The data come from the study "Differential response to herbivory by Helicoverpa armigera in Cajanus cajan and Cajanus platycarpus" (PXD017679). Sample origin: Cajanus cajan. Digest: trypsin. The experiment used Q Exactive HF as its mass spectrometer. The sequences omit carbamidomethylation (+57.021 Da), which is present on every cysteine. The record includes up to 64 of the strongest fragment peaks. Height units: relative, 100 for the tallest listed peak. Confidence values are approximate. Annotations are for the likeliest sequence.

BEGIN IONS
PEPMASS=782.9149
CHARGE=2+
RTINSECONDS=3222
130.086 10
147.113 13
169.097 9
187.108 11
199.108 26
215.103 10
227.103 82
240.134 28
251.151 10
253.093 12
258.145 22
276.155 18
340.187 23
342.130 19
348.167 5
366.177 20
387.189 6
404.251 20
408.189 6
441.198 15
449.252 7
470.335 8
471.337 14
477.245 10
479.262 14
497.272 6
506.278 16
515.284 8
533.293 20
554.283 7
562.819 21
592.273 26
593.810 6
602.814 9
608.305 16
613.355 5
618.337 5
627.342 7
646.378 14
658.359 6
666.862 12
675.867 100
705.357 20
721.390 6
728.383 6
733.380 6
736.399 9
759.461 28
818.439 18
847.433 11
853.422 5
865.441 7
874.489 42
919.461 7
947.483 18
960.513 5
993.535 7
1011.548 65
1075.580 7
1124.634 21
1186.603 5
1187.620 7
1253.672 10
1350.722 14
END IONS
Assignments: y_1+ +K (147.113) | y_2+ +E (276.155) | y_3+ +K (404.251) | y_4+ +E (533.293) | y_5+ +I (646.378) | y_6+ +L (759.461) | y_7+ +D (874.489) | y_8+ +H (1011.548) | y_8++ (506.278) | y_9+ +I (1124.634) | y_9++ (562.819) | y_10+ +E (1253.672) | y_10++ (627.342) | y_11+ +P (1350.722) | y_11++ (675.867) | y_12++ +D (733.380) | b_2+ +VD (215.103) | b_4+ +PE (441.198) | b_5+ +I (554.283) | b_8+ +HDL (919.461) | y_1-NH3+ (130.086) | y_2-H2O+ (258.145) | y_4-H2O+ (515.284) | y_8-H2O+ (993.535) | y_8-H2O++ (497.272) | y_10-H2O++ (618.337) | y_11-H2O++ (666.862) | a_2+ (187.108) | internal PE-CO (199.108) | internal PE (227.103) | internal IH (251.151) | internal HD (253.093) | internal PEI (340.187) | internal DPE (342.130) | internal IHD (366.177) | internal EKE (387.189) | internal PEIH (477.245) | internal IHDL (479.262) | internal PEIHD (592.273) | internal PEIHDL (705.357)
Peptide: VDPEIHDLIEKEK
Posterior probability: 99%
Precursor error: +0.5 ppm
Explained intensity: 78%
Cleavages seen: 12 of 12
Species: Cajanus cajan
Observed mass: 1563.815 Da
Cleavage: one end was not made by the enzyme